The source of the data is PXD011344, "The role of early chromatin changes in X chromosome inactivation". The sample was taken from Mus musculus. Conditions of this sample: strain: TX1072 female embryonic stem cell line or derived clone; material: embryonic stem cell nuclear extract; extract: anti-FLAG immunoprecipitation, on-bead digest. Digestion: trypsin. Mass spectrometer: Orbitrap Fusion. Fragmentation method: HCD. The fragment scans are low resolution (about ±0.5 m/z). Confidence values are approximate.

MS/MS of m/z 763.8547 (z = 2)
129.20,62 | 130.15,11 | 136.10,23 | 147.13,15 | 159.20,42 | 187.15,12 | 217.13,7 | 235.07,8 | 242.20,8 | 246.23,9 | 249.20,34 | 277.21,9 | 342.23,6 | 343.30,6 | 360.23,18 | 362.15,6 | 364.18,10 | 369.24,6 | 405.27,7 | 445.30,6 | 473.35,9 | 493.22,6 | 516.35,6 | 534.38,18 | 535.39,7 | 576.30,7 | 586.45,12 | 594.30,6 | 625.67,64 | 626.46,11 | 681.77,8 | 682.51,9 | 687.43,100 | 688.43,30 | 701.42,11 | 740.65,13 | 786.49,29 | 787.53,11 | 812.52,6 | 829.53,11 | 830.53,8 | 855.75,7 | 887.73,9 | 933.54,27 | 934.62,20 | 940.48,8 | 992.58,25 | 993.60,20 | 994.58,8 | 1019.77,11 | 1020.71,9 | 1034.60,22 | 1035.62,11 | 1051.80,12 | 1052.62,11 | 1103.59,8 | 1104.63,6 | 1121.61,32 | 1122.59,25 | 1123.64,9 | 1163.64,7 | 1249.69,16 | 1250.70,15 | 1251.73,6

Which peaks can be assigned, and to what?
ion	m/z
y6	687.43
y7	786.49
y8	933.54
y9	1034.60
y10	1163.64
b2	235.07
b3	364.18
b4	493.22
b5	594.30
b2-H2O	217.13
b5-H2O	576.30
y6 13C	688.43
y7 13C	787.53
y8 13C	934.62
y9 13C	1035.62

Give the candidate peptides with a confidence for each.
* MCEETFVPSQSLR: 0.99

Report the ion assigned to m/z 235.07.
The ion b2 accounts for m/z 235.07: the first 2 residues (MC), charge 1+.

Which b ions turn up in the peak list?
b2, b3, b4 and b5.